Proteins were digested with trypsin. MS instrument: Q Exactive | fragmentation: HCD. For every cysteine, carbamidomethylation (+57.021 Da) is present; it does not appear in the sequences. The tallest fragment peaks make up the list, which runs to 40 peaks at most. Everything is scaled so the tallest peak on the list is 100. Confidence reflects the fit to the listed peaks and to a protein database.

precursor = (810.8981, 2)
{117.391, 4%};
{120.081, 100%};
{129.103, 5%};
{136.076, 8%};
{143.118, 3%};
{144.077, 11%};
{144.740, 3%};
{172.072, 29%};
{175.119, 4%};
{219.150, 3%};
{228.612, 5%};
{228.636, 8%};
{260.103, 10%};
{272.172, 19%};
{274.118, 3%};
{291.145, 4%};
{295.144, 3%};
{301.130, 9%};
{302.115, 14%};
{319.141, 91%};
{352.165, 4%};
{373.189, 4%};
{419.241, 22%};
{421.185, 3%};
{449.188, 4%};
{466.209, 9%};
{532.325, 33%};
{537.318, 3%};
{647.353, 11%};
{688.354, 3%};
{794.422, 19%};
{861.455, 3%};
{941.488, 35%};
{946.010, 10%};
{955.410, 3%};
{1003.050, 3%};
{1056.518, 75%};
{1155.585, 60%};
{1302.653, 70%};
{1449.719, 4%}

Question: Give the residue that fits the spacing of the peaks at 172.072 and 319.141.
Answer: gap=147.069; residue=phenylalanine (F); residue mass=147.068

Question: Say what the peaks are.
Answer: 175.119 (y1); 272.172 (y2); 419.241 (y3); 532.325 (y4); 647.353 (y5); 794.422 (y6); 941.488 (y7); 1056.518 (y8); 1155.585 (y9); 1302.653 (y10); 1449.719 (y11); 172.072 (b2); 319.141 (b3); 466.209 (b4); 301.130 (b3-H2O); 302.115 (b3-NH3); 144.077 (a2); 291.145 (a3); 295.144 (int FF); 352.165 (int GFF); 120.081 (immonium F)

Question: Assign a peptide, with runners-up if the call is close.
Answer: NGFFVDFFDIFPR - 99%

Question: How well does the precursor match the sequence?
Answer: Theoretical m/z = 810.8959, thus error = +2.7 ppm.